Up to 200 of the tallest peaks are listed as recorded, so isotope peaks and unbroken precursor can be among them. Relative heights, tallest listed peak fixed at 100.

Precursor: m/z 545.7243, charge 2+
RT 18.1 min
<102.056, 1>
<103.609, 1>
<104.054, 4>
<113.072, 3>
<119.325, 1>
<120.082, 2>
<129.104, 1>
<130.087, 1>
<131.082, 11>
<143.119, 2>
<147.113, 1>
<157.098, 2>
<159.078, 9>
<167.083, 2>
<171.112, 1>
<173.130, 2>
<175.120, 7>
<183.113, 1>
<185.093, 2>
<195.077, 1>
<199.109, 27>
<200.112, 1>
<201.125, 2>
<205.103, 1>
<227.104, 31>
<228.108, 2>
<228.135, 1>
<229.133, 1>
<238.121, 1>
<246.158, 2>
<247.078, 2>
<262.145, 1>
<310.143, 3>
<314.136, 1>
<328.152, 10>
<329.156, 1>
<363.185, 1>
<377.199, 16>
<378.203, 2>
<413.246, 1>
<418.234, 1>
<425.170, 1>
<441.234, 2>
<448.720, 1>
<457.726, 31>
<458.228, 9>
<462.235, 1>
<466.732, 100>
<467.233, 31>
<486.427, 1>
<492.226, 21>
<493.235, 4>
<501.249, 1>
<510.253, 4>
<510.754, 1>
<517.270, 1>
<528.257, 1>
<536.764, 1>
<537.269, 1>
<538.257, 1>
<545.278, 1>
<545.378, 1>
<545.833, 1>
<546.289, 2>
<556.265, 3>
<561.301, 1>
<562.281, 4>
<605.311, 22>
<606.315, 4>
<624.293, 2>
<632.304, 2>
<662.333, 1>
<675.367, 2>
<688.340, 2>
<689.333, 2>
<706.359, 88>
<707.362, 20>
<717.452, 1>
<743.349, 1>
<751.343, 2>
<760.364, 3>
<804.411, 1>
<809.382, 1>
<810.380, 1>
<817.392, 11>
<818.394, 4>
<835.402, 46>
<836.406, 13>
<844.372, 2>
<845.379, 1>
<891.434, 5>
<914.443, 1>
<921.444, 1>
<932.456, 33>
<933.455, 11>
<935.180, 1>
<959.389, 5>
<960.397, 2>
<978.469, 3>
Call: MDGYMMQSK [90%]
Modified residues: none; Molecular formula: C44H71N11O15S3; Calculated mass: 1089.4293 Da; Precursor error: +4.3 ppm; Explained intensity: 4%; Cleavages seen: 4 of 8; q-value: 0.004; Observed mass: 1089.434 Da
Fragment annotation: 104.054 -> imm M, 129.104 -> y(1)-18, 130.087 -> y(1)-17, 147.113 -> y(1), 238.121 -> y(4)-18^2+, 247.078 -> b(2), 624.293 -> y(5), 844.372 -> y(7), 845.379 -> y(7) M+1, 959.389 -> y(8), 960.397 -> y(8) M+1

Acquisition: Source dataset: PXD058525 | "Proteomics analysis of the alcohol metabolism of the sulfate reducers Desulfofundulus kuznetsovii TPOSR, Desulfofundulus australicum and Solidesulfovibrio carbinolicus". Sample conditions: material: cells; genotype: wild type; treatment: electron donor: methanol; dose: 20 mM; medium: sulfate basal medium with cobalt and vitamin B12; time: mid-exponential phase. The digest was prepared with trypsin. Note that the data were acquired on Orbitrap Exploris 480 with HCD fragmentation.